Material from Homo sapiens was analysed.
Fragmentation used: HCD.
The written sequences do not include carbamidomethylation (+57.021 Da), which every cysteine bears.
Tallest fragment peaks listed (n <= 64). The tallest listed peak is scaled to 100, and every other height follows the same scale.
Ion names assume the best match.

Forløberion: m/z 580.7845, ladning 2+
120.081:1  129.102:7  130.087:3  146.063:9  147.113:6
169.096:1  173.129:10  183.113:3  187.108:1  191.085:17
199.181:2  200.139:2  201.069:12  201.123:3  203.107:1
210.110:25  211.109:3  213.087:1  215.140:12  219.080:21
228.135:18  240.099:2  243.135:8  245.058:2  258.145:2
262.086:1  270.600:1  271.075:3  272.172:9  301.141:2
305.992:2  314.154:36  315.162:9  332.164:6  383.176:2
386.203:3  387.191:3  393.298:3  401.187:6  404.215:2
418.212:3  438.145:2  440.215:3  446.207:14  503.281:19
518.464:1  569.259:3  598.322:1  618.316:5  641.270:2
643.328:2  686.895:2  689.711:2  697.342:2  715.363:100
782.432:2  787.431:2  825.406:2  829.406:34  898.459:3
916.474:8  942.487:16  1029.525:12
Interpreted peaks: y1 = 147.113, y3 = 404.215, y4 = 503.281, y5 = 618.316, y6 = 715.363, y7 = 829.406, y8 = 942.487, y9 = 1029.525, b2 = 219.080, b3 = 332.164, b4 = 446.207, y1-H2O = 129.102, y1-NH3 = 130.087, y2-H2O = 258.145, y3-H2O = 386.203, y3-NH3 = 387.191, b2-H2O = 201.069, b3-H2O = 314.154, a2 = 191.085, a4 = 418.212, internal SL-CO = 173.129, internal SL-H2O = 183.113, internal LN-CO = 200.139, internal SL = 201.123, internal PD = 213.087, internal LN = 228.135, internal LNPD = 440.215, internal PDVQE = 569.259
Best candidate: MSLNPDVQEK (0.99)
Chemical formula: C48H81N13O18S
Calculated monoisotopic mass: 1159.5543 Da
Mass error: +0.1 ppm
Cleavages seen: 8 of 9
From protein: Cytochrome P450 2U1 (CYP2U1, Q7Z449)
Position in protein: 368-377
Precursor neutral mass: 1159.554 Da